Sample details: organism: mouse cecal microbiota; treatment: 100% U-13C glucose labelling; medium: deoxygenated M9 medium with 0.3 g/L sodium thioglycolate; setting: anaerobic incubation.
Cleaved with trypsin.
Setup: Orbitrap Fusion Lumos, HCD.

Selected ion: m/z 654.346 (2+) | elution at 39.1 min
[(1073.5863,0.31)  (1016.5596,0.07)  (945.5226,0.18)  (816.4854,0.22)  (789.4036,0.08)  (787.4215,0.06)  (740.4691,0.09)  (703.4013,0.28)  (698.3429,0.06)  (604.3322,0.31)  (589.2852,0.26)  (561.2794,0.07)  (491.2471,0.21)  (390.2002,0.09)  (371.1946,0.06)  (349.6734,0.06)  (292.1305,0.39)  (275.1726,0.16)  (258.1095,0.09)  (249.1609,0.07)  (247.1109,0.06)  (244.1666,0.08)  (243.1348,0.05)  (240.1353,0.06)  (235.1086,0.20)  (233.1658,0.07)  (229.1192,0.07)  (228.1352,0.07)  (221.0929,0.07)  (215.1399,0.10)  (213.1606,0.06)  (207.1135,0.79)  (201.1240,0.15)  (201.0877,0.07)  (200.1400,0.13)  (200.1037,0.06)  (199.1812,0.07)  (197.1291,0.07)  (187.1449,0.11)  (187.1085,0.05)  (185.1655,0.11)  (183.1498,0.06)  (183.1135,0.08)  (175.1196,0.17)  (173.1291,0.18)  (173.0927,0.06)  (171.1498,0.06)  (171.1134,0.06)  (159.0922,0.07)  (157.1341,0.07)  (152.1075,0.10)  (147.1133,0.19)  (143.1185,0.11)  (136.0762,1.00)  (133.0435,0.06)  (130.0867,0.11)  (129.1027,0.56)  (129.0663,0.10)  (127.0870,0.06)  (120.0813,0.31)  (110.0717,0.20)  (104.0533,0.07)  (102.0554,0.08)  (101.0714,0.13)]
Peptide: AYGAELVLTDGAK (very strong, 99%)
Theoretical neutral mass: 1306.6769 Da
Cleavages seen: 10 of 12
Stretches of unproven order: A1-Y2, G11-A12
Fragment assignments: [(101.0714, "GA-CO internal"), (102.0554, "Imm-E"), (129.0663, "GA internal"), (129.1027, "y1-H2O"), (130.0867, "y1-NH3"), (136.0762, "Imm-Y"), (147.1133, "y1"), (173.0927, "AE-CO internal"), (185.1655, "LV-CO internal"), (187.1449, "LT-CO internal"), (197.1291, "LT-H2O internal"), (200.1400, "y2-H2O"), (201.0877, "AE internal"), (201.1240, "y2-NH3"), (207.1135, "a2"), (213.1606, "LV internal"), (215.1399, "LT internal"), (221.0929, "YG internal"), (235.1086, "b2"), (243.1348, "EL internal"), (258.1095, "GAE internal"), (275.1726, "y3"), (292.1305, "b3"), (371.1946, "GAEL internal"), (390.2002, "y4"), (491.2471, "y5"), (604.3322, "y6"), (703.4013, "y7"), (816.4854, "y8"), (945.5226, "y9"), (1016.5596, "y10"), (1073.5863, "y11")]